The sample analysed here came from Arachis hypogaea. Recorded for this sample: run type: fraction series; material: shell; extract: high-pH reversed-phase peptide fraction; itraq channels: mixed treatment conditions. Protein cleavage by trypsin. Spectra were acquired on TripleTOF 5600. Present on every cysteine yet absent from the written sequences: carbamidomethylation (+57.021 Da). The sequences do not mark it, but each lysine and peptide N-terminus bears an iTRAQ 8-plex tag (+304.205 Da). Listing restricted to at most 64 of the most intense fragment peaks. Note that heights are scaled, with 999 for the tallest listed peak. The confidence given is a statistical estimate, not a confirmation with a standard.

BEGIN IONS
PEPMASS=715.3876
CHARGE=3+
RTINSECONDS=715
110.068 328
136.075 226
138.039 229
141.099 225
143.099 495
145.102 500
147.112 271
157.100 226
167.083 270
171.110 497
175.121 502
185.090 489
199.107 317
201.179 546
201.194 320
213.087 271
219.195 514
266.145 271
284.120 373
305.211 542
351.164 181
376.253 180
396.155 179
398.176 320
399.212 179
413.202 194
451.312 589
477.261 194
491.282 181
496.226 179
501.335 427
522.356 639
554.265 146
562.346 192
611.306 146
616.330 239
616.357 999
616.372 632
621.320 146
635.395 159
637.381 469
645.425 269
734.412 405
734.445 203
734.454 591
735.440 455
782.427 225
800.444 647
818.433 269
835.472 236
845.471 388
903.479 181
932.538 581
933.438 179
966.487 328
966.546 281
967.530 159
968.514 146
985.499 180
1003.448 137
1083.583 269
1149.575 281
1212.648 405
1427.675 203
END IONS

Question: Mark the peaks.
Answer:
  616.357 b3
  800.444 b5
  522.356 y2
  451.312 y1
  932.538 y6
  305.211 cleaved tag
  637.381 y3
  501.335 b2
  1212.648 b9
  1083.583 b8
  835.472 y5
  782.427 b5-18
  734.445 y4
  413.202 int(PSVE)
  611.306 int(PSVEPT)

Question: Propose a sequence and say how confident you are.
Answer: PVDPSPSVEPTPDAK, 0.99

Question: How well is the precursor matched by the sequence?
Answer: Error in ppm: -9.9 (calculated m/z 715.3947).

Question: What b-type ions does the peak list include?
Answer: b2, b3, b5, b8 and b9.

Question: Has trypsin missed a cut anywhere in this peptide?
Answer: No site was missed.

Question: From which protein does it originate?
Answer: allene-oxide cyclase (Ahy_B10g105960, A0A444X9B6), residues 222 to 236.